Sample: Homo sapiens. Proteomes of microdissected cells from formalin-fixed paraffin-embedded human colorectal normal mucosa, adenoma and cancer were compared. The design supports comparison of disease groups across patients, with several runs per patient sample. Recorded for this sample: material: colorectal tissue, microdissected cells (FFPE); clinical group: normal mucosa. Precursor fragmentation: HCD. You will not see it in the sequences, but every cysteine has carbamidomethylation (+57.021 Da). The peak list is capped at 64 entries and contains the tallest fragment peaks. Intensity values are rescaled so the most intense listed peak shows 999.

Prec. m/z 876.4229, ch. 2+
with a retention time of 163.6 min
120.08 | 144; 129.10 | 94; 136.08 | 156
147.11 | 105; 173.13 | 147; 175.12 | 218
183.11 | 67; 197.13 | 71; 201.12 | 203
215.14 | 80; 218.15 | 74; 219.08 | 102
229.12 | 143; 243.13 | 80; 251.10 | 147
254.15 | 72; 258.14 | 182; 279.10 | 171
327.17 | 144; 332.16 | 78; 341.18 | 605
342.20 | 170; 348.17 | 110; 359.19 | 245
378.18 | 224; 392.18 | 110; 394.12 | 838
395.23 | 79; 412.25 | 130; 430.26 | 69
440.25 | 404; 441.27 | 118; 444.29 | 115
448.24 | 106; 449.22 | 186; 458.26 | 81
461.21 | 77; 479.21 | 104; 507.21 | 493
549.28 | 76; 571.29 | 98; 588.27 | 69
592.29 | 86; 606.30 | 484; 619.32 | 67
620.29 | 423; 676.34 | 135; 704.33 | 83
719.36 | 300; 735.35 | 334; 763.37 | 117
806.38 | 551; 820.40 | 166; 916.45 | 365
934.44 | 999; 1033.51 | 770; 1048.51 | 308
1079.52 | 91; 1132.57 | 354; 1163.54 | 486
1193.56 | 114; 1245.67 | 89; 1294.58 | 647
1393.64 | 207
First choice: SGLTVMDLEAEGTCLR
Confidence: 98%
Mods: only the fixed ones
Molecular formula: C71H122N20O27S2
Theoretical neutral mass: 1750.8230 Da
Neutral mass: 1750.831 Da
Order taken from the database: S1-L3, L8-E9, C14-L15
Fragment matches:
175.12: y1
448.24: y3
549.28: y4
606.30: y5
735.35: y6
806.38: y7
1048.51: y9
1163.54: y10
1294.58: y11
1393.64: y12
258.14: b3
359.19: b4
458.26: b5
704.33: b7
341.18: b4-H2O
440.25: b5-H2O
571.29: b6-H2O
430.26: a5
332.16: internal-TVM